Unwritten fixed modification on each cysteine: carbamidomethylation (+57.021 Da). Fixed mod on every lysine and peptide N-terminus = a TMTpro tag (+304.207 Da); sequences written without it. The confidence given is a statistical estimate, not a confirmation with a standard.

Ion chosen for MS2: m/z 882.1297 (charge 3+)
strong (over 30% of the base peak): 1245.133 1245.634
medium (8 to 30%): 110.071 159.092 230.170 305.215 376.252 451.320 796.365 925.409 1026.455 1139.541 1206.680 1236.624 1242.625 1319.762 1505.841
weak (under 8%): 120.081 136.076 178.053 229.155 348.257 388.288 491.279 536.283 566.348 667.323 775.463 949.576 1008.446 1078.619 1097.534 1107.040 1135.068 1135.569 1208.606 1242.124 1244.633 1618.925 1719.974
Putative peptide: ACMEETLWLQENIRDK
Certainty: secure
Next best: none
Mods: only the fixed ones; Molecular formula: C102[13C]14H188N26[15N]4O35S2; Error: +1.0 ppm; Cleavages seen: 13 of 15; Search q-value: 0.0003; Neutral mass: 2643.367 Da; Order taken from the database: N12-R14
Assignments:
  159.092 imm. W
  305.215 whole tag
  348.257 a1
  376.252 b1
  451.320 y1
  536.283 b2
  566.348 y2
  667.323 b3
  796.365 b4
  925.409 b5
  949.576 y5
  1008.446 b6-H2O
  1026.455 b6
  1078.619 y6
  1097.534 b15++
  1135.068 y15++
  1135.569 y15++ isotope
  1139.541 b7
  1206.680 y7
  1319.762 y8
  1505.841 y9
  1618.925 y10
  1719.974 y11

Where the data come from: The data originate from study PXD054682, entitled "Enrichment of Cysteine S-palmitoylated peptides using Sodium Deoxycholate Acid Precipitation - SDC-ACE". Organisms in this study: Acyrthosiphon pisum and Mus musculus. Sample conditions: material: tissue membrane protein fraction (pooled TMT mix of six tissues); tmt channels: kidney, heart, brain, liver, brown adipose tissue, white adipose tissue (2 replicates each), tissue mixture; extract: SDC-ACE enriched de-palmitoylated peptides; method: TMTpro labelling, high pH RP fractionation, Orbitrap Exploris 480, HCD; fraction: high pH fraction 05. The protein sample was treated with trypsin for digestion. Fragmentation technique: HCD.